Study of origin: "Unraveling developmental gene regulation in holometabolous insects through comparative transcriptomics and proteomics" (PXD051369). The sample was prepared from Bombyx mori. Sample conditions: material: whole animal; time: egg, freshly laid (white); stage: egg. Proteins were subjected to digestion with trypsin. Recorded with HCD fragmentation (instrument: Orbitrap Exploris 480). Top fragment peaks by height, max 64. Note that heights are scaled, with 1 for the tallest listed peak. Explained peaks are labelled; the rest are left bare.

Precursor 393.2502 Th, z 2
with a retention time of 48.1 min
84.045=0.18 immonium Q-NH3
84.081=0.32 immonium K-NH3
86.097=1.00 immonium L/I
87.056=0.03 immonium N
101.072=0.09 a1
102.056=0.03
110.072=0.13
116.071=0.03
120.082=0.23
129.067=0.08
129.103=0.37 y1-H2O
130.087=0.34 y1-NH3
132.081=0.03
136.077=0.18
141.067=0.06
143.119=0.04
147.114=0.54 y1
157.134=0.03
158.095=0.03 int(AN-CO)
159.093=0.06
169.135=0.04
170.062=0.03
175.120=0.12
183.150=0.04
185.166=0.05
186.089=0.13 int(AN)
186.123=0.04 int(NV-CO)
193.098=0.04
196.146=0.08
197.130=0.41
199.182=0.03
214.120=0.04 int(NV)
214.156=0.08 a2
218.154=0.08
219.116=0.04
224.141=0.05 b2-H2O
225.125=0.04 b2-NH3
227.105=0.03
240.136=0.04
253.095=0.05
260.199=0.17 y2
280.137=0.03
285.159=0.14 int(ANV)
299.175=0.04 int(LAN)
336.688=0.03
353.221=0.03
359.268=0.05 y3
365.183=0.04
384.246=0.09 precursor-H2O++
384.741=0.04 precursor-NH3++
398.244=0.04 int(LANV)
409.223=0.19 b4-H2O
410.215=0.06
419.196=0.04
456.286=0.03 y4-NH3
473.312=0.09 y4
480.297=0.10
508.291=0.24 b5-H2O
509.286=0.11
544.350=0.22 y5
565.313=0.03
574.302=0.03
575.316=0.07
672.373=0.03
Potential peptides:
1) QLANVIK (prob. 0.99)
Chemical formula: C35H64N10O10; Calculated monoisotopic mass: 784.4807 Da; Bond coverage: 5 of 6; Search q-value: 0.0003; Taxon: Bombyx mori; Residues whose order the peaks leave open: Q1-L2